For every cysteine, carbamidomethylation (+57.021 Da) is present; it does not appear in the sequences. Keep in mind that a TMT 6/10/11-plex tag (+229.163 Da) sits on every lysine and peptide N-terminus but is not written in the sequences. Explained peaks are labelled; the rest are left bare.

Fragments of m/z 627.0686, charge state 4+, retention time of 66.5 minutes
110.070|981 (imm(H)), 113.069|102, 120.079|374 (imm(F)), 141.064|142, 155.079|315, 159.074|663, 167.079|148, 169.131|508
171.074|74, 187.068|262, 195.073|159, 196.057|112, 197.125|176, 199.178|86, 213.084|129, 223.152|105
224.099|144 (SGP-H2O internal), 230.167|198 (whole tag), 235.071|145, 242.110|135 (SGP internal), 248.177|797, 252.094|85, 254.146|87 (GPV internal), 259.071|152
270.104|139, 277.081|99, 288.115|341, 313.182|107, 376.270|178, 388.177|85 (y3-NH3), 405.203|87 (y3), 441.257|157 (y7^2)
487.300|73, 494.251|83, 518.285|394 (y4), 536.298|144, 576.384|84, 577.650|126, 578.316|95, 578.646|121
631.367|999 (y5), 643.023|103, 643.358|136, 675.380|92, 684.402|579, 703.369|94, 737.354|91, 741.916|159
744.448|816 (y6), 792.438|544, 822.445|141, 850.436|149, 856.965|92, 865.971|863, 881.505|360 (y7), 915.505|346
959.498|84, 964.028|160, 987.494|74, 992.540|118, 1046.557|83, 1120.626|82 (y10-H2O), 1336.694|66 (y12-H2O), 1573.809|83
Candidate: TGEM[Oxidation]SGPVFTDSGIHIILRTE - 90%
Mods: oxidation on M4
Cleavages seen: 5 of 20
Source protein: Peptidyl-prolyl cis-trans isomerase NIMA-interacting 1 (Pin1, Q9QUR7)

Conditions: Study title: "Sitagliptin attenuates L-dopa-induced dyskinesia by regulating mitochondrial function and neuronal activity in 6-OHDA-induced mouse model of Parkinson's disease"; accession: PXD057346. The sample is from Mus musculus. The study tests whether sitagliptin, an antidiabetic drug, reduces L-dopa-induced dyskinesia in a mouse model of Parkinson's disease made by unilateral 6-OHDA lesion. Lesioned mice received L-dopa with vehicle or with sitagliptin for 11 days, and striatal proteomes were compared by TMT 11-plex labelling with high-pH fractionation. Conditions of this sample: run type: fraction series; material: striatum; mixed conditions: vehicle + L-dopa and sitagliptin + L-dopa; fraction: fraction 07. Proteins were proteolysed with trypsin. Mass spectrometer Orbitrap Exploris 240, fragmentation HCD.